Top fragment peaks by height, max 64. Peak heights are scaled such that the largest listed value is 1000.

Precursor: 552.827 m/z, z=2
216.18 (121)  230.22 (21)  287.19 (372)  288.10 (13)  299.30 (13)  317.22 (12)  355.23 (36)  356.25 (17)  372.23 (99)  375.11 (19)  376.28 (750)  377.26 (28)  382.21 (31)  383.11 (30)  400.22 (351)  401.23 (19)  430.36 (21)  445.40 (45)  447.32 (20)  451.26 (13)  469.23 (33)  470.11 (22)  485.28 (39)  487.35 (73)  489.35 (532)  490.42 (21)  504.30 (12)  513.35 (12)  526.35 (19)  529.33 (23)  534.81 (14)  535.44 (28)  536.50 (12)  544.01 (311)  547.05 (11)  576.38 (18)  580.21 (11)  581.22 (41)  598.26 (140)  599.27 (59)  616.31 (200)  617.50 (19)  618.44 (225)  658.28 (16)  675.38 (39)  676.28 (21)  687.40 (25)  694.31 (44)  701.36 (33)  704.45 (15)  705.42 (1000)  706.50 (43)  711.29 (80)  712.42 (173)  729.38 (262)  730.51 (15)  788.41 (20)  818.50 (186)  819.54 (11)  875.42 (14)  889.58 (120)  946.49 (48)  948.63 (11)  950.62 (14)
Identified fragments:
ion	m/z
b2	216.18
b3	287.19
a4	372.23
y1	376.28
y1+i	377.26
b4-H2O	382.21
b4	400.22
b4+i	401.23
y6(2+)	445.40
b5-H2O	469.23
b5	487.35
y2	489.35
y2+i	490.42
precursor-H2O(2+)	544.01
b6-H2O	598.26
b6	616.31
b6+i	617.50
y3	618.44
y4-H2O	687.40
a7	701.36
y4	705.42
y4+i	706.50
b7-H2O	711.29
b7-NH3	712.42
b7	729.38
b7+i	730.51
y5	818.50
y5+i	819.54
y6	889.58
Potential peptides:
#1 TNAISEIK[+229.1629] 0.99
Formula: C45[13C]4H86N11[15N]O16
Theoretical neutral mass: 1103.6389 Da
Protein match: Drebrin-like protein (Dbnl, Q62418)
Protein positions: 165-172
Residues the ladder does not order: T1-N2

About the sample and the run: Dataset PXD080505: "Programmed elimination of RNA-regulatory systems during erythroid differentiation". The study's record names Homo sapiens and Mus musculus. Recorded for this sample: material: sorted blood reticulocytes; method: TMT multiplexed, SPS-MS3 with FAIMS; fraction: BPRP fraction 07. Digested with trypsin. The technique used to fragment the peptides was CID. Fragment masses are of low resolution, good to about 0.5 m/z.